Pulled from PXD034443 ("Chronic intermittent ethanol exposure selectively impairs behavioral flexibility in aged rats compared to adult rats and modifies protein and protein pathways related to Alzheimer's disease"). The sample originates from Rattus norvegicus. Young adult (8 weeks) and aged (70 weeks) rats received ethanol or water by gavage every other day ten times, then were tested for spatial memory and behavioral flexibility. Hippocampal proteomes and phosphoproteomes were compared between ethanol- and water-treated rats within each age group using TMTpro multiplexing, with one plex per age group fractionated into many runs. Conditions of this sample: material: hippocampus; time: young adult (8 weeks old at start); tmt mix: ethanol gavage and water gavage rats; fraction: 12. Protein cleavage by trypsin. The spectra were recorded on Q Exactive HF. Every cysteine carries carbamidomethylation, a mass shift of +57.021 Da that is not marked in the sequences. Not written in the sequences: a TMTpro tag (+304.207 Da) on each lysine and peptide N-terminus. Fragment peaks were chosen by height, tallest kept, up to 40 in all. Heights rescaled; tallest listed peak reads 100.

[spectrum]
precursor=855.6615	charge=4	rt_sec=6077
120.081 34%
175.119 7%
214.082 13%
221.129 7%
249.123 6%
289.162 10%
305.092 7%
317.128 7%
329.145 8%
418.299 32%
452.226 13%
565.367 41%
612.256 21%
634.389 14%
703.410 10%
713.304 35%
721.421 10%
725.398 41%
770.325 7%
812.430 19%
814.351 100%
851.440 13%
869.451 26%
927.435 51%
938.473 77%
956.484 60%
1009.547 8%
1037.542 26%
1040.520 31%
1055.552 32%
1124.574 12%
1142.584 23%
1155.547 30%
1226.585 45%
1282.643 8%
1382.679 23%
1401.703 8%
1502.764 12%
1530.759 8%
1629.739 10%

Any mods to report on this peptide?
No reportable modification.

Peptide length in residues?
A total of 29 residues.

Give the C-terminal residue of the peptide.
That is arginine (R).

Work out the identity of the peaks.
m/z 175.119: y1 +R
m/z 289.162: y3 +GG
m/z 452.226: y4 +Y
m/z 612.256: y5 +C
m/z 713.304: y6 +T
m/z 814.351: y7 +T
m/z 927.435: y8 +I
m/z 1040.520: y9 +L
m/z 1155.547: y10 +D
m/z 1226.585: y11 +A
m/z 1382.679: y13 +GV
m/z 1629.739: y15 +SC
m/z 418.299: b1 +L
m/z 565.367: b2 +F
m/z 725.398: b3 +C
m/z 812.430: b4 +S
m/z 869.451: b5 +G
m/z 956.484: b6 +S
m/z 1055.552: b7 +V
m/z 1142.584: b8 +S
m/z 1401.703: b11 +SAT
m/z 851.440: b5-H2O
m/z 938.473: b6-H2O
m/z 1037.542: b7-H2O
m/z 1124.574: b8-H2O
m/z 1282.643: b10-H2O
m/z 1530.759: b12-H2O
m/z 221.129: int. TF-CO
m/z 249.123: int. TF
m/z 305.092: int. CSG
m/z 317.128: int. CGV
m/z 120.081: imm F

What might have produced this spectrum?
LFCSGSVSSATFLESCGVADLITTCYGGR
Confidence: 99%
Other candidates: none

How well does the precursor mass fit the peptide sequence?
The m/z calculates to 855.6615, so the error is 0.0 ppm.

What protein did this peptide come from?
Glycerol-3-phosphate dehydrogenase [NAD(+)], cytoplasmic (Gpd1, O35077), residues 241 to 269.